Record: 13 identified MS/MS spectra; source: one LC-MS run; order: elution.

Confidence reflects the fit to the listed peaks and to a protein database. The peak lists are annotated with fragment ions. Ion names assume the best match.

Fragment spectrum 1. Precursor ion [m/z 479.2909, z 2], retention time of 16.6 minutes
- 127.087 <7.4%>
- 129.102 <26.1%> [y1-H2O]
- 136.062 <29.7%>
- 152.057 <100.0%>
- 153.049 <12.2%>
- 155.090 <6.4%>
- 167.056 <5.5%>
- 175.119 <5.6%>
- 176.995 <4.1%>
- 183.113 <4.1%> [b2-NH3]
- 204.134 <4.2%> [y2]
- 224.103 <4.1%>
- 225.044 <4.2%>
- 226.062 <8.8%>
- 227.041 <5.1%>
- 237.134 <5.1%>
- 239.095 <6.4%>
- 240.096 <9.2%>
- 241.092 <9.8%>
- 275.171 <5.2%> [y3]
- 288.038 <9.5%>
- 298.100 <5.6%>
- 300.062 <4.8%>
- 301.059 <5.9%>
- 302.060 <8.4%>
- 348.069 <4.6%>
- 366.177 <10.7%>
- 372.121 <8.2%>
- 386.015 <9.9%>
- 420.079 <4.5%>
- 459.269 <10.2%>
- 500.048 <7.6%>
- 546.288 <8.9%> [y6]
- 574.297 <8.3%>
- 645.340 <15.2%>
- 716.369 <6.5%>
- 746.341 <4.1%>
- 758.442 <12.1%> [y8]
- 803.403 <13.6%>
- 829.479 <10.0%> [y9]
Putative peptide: KALVAEAAGK (90%)
Formula: C42H76N12O13 | Precursor mass error: +1.8 ppm | Bond coverage: 5 of 9 | Protein: Alkyl hydroperoxide reductase AhpD (ahpD, Q578J2) | Protein positions: 53-62 | Residues the ladder does not order: L3-V4, A5-A7, G9-K10

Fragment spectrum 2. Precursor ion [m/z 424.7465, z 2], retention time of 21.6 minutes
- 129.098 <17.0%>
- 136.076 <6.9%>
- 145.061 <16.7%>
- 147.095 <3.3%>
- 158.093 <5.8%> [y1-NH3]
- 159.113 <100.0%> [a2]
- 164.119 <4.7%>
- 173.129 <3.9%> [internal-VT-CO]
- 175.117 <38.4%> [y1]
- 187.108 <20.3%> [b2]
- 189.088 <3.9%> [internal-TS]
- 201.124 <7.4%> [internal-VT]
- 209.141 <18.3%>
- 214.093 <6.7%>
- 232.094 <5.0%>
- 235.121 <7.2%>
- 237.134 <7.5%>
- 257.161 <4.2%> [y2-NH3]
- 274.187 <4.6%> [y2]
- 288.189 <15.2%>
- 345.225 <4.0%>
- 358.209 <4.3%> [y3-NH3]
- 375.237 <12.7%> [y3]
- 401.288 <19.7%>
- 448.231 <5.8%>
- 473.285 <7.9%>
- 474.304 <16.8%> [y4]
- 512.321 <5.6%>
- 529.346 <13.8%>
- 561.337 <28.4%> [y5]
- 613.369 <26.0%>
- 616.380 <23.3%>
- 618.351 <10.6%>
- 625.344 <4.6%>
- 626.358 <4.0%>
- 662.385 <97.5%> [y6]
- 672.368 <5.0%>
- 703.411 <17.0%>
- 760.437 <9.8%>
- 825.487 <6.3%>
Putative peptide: SVTSVTVR (99%)
Formula: C35H65N11O13 | Precursor mass error: +2.5 ppm | Bond coverage: 6 of 7 | Protein: NAD kinase (nadK, Q57DH4) | Protein positions: 230-237 | Residues the ladder does not order: S1-V2

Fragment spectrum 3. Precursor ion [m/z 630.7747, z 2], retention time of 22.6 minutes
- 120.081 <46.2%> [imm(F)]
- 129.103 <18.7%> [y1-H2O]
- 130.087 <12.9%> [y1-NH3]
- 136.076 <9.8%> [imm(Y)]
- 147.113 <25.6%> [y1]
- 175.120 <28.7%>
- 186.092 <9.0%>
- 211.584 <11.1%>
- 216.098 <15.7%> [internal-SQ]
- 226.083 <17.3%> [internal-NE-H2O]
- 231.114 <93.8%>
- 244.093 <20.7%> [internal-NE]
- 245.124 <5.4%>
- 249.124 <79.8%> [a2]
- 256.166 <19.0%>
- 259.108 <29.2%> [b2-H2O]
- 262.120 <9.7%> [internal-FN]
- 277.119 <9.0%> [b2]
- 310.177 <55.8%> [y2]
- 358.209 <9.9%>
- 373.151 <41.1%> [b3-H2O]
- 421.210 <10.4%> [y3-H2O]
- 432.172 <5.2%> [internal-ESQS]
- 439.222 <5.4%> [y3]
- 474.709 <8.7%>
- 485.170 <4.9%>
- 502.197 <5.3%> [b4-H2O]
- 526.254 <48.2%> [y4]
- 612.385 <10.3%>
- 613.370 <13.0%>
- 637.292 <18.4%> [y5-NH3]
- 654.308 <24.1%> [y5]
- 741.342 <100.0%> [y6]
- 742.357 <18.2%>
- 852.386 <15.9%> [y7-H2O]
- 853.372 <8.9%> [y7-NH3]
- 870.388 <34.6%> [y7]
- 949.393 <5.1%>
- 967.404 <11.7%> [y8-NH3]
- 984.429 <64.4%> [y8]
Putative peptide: EFNESQSEYK (99%)
Formula: C54H77N13O22 | Precursor mass error: +3.4 ppm | Bond coverage: 8 of 9 | Protein: sn-glycerol-3-phosphate-binding periplasmic protein UgpB (ugpB, Q578E6) | Protein positions: 49-58 | Residues the ladder does not order: E1-F2

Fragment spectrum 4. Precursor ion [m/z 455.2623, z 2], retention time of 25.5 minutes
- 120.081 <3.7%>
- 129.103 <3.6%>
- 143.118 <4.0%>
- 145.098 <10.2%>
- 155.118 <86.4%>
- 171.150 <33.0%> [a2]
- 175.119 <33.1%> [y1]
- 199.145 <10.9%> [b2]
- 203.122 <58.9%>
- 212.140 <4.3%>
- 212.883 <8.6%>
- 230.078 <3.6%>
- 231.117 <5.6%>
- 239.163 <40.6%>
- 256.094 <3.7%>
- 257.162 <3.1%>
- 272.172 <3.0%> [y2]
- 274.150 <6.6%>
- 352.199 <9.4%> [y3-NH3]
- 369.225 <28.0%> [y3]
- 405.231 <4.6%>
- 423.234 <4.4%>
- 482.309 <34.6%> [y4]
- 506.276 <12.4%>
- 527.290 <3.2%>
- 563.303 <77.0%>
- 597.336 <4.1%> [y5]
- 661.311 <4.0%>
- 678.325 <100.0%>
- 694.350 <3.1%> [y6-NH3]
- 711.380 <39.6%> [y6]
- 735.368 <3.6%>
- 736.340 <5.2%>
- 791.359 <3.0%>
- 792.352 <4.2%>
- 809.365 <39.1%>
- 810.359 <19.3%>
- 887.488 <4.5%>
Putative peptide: VVNDLPPR (99%)
Formula: C40H68N12O12 | Precursor mass error: +2.3 ppm | Bond coverage: 6 of 7 | Protein: Sugar ABC transporter, ATP-binding protein (BruAb1_0233, Q57FE4) | Protein positions: 66-73 | Residues the ladder does not order: none
Likely co-fragmented peptide: VMDGTMVR, 2+, precursor 454.72. Ions: 231.117 = b2 | 405.231 = y3 | 506.276 = y4 | 678.325 = y6 | 809.365 = y7

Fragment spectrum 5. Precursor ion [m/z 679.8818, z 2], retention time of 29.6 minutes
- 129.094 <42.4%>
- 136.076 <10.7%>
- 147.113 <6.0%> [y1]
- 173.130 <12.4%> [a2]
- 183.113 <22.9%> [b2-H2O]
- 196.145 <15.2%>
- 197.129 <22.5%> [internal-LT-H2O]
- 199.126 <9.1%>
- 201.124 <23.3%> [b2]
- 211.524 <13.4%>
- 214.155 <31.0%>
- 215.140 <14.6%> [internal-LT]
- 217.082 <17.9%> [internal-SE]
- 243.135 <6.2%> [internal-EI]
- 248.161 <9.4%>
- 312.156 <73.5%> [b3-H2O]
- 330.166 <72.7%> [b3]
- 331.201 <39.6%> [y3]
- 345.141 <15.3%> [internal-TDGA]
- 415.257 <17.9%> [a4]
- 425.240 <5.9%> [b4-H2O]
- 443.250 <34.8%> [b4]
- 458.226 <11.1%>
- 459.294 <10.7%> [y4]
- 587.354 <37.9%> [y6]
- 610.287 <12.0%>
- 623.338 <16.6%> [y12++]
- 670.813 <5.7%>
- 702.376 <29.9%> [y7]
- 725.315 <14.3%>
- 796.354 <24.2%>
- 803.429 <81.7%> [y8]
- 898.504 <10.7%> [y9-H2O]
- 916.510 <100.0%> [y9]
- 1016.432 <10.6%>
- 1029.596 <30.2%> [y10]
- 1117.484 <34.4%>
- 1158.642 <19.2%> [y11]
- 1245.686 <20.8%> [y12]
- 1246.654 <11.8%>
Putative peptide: ISEILTDGAKPSK (99%)
Formula: C59H103N15O21 | Precursor mass error: +2.8 ppm | Bond coverage: 10 of 12 | Protein: Large ribosomal subunit protein bL21 (rplU, Q8VW57) | Protein positions: 94-106 | Residues the ladder does not order: G8-A9, P11-S12
Likely co-fragmented peptide: QITGYADSSGMTK, 2+, precursor 679.82. Ions: 248.161 = y2 | 610.287 = y6 | 725.315 = y7 | 796.354 = y8 | 1016.432 = y10 | 1117.484 = y11

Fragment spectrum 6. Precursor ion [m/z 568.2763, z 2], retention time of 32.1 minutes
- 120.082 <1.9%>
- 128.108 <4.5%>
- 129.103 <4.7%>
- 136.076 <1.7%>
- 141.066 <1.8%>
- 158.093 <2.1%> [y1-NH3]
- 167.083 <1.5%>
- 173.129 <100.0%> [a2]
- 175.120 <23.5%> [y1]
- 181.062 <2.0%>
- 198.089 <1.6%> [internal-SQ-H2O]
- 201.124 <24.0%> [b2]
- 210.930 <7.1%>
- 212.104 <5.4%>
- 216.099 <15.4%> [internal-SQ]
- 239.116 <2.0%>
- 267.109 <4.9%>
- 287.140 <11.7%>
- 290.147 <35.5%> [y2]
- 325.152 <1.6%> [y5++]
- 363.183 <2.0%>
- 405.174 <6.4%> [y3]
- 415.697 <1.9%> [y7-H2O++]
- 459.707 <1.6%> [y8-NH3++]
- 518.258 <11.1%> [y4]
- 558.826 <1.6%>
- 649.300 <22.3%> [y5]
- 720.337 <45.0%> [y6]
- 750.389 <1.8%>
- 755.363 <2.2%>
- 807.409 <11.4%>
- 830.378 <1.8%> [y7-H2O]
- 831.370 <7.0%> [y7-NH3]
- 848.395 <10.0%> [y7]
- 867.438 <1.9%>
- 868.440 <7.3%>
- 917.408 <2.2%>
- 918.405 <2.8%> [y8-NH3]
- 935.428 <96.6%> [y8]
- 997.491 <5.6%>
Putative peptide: TVSQAMLDDR (99%)
Formula: C45H78N14O18S | Precursor mass error: +3.6 ppm | Bond coverage: 8 of 9 | Protein: HlyD family secretion protein (BruAb2_0846, Q577E6) | Protein positions: 161-170 | Residues the ladder does not order: T1-V2

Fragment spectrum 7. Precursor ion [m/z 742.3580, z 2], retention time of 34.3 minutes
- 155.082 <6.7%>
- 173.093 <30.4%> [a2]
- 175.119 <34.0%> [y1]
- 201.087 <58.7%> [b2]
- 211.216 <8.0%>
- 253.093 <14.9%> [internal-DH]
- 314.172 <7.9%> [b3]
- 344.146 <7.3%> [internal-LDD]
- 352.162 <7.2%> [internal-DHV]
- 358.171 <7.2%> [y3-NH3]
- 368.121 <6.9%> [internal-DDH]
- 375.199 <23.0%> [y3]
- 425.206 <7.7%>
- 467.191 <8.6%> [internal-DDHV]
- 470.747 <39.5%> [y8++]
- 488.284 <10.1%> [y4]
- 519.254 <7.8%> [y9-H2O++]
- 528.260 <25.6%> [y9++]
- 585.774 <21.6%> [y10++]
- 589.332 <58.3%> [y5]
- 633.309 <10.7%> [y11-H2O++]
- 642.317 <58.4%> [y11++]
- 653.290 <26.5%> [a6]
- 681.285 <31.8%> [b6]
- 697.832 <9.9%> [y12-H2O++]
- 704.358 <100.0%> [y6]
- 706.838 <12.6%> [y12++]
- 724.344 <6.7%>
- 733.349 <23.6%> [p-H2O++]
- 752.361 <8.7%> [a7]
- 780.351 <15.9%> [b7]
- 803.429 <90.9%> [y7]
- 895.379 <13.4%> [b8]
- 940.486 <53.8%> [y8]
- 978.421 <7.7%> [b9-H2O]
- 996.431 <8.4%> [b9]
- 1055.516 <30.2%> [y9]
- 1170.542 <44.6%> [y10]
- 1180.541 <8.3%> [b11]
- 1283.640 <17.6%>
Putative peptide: AELDDHVDTIAER (99%)
Formula: C61H98N18O25 | Precursor mass error: +4.3 ppm | Bond coverage: 12 of 12 | Protein: Dps family protein (BruAb1_2123, Q57AB5) | Protein positions: 63-75 | Residues the ladder does not order: none

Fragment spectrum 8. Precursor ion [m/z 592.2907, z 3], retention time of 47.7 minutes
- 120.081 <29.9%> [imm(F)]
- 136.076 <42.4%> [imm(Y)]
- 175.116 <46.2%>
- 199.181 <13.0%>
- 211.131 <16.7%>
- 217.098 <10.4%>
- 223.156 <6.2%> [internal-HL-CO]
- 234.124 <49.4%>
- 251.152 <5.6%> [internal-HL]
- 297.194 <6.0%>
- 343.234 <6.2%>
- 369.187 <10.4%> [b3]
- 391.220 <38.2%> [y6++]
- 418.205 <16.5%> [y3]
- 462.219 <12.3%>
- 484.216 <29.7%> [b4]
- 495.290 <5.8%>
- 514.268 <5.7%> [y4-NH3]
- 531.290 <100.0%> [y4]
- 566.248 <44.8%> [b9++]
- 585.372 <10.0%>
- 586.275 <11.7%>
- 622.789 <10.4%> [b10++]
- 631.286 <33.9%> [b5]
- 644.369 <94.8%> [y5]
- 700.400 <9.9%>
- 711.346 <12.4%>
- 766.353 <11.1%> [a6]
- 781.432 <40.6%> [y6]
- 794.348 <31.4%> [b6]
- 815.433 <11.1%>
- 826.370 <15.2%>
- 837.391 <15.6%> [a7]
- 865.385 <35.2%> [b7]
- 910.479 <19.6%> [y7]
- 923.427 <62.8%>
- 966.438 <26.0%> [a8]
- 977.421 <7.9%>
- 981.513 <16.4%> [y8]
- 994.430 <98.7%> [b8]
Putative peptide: RPDDFYAEHLLQDR (99%)
Formula: C78H115N23O25 | Precursor mass error: +3.8 ppm | Bond coverage: 9 of 13 | Protein: Acetyltransferase, GNAT family (BruAb1_1881, Q57AZ1) | Protein positions: 38-51 | Residues the ladder does not order: R1-D3, Q12-R14

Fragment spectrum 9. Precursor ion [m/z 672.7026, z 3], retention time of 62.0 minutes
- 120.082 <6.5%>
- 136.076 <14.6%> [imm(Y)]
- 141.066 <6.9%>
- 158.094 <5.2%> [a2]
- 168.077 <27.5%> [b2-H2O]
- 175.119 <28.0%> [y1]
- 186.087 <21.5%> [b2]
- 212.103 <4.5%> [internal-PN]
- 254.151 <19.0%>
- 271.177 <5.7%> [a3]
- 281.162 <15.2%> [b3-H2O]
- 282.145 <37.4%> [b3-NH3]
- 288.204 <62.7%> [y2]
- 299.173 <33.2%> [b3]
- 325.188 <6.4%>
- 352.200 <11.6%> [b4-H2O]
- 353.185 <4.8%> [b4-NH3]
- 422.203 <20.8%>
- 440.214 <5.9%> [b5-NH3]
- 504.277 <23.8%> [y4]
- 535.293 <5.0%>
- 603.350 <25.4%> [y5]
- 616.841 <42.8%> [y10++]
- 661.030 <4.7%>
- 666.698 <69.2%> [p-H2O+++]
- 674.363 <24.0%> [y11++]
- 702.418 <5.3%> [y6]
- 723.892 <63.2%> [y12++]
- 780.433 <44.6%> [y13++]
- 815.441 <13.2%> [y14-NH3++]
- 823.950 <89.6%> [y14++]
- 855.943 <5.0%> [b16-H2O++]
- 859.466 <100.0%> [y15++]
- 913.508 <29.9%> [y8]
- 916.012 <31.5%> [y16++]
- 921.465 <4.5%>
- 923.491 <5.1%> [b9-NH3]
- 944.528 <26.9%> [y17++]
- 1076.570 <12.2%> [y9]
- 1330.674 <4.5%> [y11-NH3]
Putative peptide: QGLASLVDRYPNVVSEIR (99%)
Formula: C88H146N26O28 | Precursor mass error: +3.0 ppm | Bond coverage: 15 of 17 | Protein: Acetylornithine aminotransferase (argD, Q57F57) | Protein positions: 313-330 | Residues the ladder does not order: P11-N12, S15-E16

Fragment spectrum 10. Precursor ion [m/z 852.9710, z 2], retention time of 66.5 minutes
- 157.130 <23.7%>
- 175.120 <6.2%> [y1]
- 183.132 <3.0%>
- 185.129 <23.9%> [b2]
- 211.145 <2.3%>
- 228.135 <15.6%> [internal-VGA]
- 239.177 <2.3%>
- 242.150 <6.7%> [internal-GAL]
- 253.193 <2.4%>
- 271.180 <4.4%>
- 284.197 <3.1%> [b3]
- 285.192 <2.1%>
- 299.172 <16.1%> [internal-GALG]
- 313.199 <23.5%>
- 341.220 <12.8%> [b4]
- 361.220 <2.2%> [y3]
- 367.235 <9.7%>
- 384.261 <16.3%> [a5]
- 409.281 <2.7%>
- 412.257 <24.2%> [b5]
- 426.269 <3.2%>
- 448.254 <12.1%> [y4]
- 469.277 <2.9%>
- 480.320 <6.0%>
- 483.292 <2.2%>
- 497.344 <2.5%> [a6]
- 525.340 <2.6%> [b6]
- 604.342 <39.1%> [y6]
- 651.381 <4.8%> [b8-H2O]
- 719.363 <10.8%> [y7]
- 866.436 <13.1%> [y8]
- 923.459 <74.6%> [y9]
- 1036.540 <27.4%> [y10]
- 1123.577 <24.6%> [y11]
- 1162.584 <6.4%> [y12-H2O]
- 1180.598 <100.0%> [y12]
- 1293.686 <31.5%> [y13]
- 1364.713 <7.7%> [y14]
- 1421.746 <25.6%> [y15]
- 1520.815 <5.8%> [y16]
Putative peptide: AIVGALGSLGFDGVSSVR (99%)
Formula: C75H125N21O24 | Precursor mass error: +4.0 ppm | Bond coverage: 14 of 17 | Protein: Phosphoribosylformylglycinamidine synthase subunit PurS (purS, Q57DR4) | Protein positions: 21-38 | Residues the ladder does not order: A1-I2, G13-V14, S16-V17

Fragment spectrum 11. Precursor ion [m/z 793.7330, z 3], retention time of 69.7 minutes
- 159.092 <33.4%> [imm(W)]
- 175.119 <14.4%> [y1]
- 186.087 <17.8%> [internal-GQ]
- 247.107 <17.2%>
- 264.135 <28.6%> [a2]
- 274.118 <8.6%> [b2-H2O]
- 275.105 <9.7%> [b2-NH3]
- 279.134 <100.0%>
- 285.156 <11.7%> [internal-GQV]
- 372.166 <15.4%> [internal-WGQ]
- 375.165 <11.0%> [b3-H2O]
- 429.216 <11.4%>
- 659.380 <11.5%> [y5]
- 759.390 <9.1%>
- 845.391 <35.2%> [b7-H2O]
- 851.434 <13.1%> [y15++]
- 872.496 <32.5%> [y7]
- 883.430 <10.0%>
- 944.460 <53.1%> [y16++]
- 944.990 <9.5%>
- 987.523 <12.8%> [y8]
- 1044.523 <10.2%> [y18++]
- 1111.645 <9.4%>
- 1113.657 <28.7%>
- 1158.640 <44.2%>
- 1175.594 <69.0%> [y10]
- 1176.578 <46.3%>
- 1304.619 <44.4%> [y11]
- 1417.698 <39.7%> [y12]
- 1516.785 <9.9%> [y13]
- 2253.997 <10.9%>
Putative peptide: QYTVWGQVIEGMDNVDQIKR (99%)
Formula: C104H163N29O33S | Precursor mass error: +3.5 ppm | Bond coverage: 11 of 19 | Protein: Peptidyl-prolyl cis-trans isomerase (BruAb1_1099, Q57D44) | Protein positions: 130-149 | Residues the ladder does not order: Q1-Y2, T3-V4, G6-Q7, G11-M12, N14-V15, D16-K19

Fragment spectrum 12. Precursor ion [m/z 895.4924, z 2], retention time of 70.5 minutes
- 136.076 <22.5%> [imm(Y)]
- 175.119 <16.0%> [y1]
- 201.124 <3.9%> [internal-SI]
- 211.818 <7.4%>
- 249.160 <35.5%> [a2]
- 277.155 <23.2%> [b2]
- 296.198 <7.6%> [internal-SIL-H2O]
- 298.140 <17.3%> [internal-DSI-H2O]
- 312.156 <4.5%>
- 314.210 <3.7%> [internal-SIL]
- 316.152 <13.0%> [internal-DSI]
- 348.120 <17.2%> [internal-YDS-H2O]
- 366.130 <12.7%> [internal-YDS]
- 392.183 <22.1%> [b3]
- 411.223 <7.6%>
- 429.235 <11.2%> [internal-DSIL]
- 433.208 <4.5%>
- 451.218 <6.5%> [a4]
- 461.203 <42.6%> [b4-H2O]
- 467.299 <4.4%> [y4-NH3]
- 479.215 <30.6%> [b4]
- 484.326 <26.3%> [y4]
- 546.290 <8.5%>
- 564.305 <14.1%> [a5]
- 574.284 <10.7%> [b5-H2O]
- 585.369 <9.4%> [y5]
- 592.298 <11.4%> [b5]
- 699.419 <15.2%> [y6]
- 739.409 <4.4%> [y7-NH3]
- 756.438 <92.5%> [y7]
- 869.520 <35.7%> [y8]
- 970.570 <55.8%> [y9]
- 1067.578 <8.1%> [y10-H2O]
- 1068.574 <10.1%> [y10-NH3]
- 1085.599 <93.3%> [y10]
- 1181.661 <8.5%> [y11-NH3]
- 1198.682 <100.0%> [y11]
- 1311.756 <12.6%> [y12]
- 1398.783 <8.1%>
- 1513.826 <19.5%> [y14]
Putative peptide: IYDSILDTIGNTPLVR (99%)
Formula: C80H132N20O26 | Precursor mass error: +4.5 ppm | Bond coverage: 12 of 15 | Protein: cysteine synthase (BAB1_1968, Q2YLV2) | Protein positions: 18-33 | Residues the ladder does not order: I1-Y2, P13-V15

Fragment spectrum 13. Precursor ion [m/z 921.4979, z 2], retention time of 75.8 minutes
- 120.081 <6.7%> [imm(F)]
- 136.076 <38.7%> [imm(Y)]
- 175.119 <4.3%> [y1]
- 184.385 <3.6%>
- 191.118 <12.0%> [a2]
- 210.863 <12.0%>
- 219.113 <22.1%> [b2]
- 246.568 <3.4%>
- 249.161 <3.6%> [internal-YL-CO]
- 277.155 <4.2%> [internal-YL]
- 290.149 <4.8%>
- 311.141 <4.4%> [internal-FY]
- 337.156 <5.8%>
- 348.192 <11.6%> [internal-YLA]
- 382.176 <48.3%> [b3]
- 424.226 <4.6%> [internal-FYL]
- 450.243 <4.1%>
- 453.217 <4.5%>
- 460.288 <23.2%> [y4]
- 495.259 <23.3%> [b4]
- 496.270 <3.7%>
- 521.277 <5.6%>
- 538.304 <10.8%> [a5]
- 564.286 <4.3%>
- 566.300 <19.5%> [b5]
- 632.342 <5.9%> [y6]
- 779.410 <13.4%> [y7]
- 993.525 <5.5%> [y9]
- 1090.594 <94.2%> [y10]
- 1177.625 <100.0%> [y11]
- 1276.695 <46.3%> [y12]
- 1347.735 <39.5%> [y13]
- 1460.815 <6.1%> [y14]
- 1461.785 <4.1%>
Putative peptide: AFYLAVSPTLFGDIATR (99%)
Formula: C87H132N20O24 | Precursor mass error: +4.8 ppm | Bond coverage: 11 of 16 | Protein: Glucose-6-phosphate 1-dehydrogenase (zwf, Q578Q7) | Protein positions: 117-133 | Residues the ladder does not order: A1-F2, T9-L10, G12-D13, I14-T16

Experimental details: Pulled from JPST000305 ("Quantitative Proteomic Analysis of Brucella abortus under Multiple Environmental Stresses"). Sample species: Brucella abortus. Experimental condition: strain: 104-M; material: cells. Enzymatic digestion was performed using trypsin. Run on Q Exactive.